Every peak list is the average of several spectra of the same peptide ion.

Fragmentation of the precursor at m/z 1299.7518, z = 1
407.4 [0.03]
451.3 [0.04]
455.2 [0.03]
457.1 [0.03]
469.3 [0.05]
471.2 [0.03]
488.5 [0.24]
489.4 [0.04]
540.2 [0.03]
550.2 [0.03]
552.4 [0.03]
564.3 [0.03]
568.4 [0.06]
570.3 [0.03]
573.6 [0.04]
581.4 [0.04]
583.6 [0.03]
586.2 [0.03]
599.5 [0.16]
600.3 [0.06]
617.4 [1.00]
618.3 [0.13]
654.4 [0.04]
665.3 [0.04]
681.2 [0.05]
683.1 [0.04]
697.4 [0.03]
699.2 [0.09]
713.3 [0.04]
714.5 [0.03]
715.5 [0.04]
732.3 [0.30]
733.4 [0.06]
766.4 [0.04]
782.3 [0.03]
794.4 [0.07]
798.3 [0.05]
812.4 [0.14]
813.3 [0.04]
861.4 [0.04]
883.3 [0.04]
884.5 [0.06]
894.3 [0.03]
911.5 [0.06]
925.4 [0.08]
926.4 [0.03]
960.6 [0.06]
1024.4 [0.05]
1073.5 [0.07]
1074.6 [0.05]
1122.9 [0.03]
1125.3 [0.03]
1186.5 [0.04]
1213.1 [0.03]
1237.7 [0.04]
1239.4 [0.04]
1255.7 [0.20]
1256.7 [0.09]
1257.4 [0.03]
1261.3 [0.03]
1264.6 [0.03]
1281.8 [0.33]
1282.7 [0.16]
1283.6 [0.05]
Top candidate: ILIVEDELVTR
Conf.: secure
Mods: none
Calculated mass: 1298.7446 Da
Backbone bonds with an ion: 3 of 10
Species: Escherichia coli
Residues whose order the peaks leave open: I1-E5, L8-R11
Peak identities: {"488.5": "y4", "489.4": "y4 isotope", "599.5": "y5-18", "617.4": "y5", "618.3": "y5 isotope", "732.3": "y6", "733.4": "y6 isotope", "812.4": "b7", "813.3": "b7 isotope", "1281.8": "p-18"}

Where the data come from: The sample was prepared from Escherichia coli. Fragmentation type: CID. Expect fragment mass errors of up to 0.5 m/z.